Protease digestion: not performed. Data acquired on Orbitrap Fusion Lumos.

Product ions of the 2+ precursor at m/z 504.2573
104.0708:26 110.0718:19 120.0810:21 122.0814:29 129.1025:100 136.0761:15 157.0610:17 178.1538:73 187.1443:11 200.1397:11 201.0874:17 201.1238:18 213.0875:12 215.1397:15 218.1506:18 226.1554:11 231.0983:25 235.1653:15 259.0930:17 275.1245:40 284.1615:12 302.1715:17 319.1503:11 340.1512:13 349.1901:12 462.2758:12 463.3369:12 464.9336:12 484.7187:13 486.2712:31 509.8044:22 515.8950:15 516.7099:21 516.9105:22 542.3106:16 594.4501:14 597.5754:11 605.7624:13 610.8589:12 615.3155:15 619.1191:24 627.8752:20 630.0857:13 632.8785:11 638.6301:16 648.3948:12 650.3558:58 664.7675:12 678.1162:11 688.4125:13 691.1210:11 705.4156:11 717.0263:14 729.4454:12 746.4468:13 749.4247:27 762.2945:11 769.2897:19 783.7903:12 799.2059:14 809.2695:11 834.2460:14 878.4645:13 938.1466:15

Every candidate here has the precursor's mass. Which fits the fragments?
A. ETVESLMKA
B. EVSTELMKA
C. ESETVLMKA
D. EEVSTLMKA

(D)
Matched fragment ions of the b and y series: 5 for A, 4 for B, 4 for C and 7 for D.

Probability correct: 99%
Peak annotations: [(200.1397, "y2-H2O"), (201.1238, "y2-NH3"), (218.1506, "y2"), (231.0983, "a2"), (259.0930, "b2"), (340.1512, "b3-H2O"), (349.1901, "y3"), (462.2758, "y4"), (650.3558, "y6"), (749.4247, "y7"), (878.4645, "y8")]